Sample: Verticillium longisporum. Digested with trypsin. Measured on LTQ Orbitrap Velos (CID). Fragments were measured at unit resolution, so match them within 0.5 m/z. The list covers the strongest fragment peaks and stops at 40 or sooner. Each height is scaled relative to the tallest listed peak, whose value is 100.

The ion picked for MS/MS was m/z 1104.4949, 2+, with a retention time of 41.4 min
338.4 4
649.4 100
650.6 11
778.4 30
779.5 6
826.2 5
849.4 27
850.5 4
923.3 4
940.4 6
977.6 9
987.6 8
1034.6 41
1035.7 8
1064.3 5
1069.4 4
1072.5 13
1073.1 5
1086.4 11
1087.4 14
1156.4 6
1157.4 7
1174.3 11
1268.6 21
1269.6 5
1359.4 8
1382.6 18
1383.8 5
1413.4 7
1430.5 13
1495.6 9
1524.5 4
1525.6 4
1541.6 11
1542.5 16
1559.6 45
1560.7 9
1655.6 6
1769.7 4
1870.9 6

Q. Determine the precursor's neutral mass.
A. (m/z − 1.00728) × 2 = 2206.975 Da.

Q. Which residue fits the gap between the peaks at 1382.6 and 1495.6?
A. Here the gap is 113.0, a match for leucine or isoleucine (L/I) with its residue mass of 113.1.

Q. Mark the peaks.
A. y2 = 338.4, y5 = 649.4, y6 = 778.4, y7 = 849.4, y8 = 977.6, y9 = 1034.6, y11 = 1268.6, y12 = 1382.6, y13 = 1495.6, y14 = 1655.6, y15 = 1769.7, y17²⁺ = 987.6, b7 = 826.2, b8 = 940.4, b10 = 1174.3, b12 = 1359.4, b13 = 1430.5, b14 = 1559.6, b17 = 1870.9, y10-H2O = 1087.4, b8-NH3 = 923.3, b9-NH3 = 1086.4, b10-H2O = 1156.4, b10-NH3 = 1157.4, b13-NH3 = 1413.4, b14-H2O = 1541.6, b14-NH3 = 1542.5, y5 isotope = 650.6, y6 isotope = 779.5, y7 isotope = 850.5, y9 isotope = 1035.7, y11 isotope = 1269.6, y12 isotope = 1383.8, b14 isotope = 1560.7

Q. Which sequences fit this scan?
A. SM(ox)GFNC(cam)LNYAGQAEPTLYR, confident, 99%

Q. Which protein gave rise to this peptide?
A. DUF1996 domain-containing protein (BN1723_016514, A0A0G4NFR2), residues 182 to 200; the same sequence is also encoded elsewhere (other genes: 3).

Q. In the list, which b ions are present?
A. b7, b8, b10, b12, b13, b14 and b17.